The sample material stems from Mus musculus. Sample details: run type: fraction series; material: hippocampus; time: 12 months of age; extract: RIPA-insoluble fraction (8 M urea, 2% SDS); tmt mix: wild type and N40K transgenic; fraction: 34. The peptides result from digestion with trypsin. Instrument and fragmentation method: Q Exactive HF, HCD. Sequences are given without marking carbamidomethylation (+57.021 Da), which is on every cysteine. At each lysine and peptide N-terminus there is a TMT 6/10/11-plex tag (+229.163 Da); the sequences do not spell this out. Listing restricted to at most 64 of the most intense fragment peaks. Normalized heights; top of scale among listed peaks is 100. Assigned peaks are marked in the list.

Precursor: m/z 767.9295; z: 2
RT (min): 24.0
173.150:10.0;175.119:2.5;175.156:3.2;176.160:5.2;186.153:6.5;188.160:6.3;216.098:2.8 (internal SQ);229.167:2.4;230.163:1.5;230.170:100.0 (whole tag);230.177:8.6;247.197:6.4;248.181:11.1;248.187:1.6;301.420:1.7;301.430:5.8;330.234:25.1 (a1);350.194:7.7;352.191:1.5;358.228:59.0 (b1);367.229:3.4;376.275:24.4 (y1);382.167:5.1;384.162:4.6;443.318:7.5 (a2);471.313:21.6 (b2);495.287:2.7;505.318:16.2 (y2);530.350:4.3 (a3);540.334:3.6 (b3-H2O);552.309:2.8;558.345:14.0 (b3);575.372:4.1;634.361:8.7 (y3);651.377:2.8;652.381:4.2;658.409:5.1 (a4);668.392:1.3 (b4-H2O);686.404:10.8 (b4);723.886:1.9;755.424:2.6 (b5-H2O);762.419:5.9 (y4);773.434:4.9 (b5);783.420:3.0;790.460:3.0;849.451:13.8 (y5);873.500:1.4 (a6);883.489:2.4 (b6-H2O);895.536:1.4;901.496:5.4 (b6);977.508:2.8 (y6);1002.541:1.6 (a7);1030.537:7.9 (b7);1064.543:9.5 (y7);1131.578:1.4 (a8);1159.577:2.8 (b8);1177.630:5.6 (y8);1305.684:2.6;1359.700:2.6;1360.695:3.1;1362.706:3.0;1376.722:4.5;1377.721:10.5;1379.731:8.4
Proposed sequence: QLSQSQEEK 0.99
Chemical formula: C59[13C]8H113N15[15N]2O23; Precursor mass error: +2.6 ppm; Share of listed intensity explained: 70%; Bonds covered: 8 of 8; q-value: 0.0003; Protein match: Centrosome-associated protein CEP250 (Cep250, Q60952); Position in protein: 1285-1293; Precursor neutral mass: 1533.844 Da; Order not shown by the fragments: none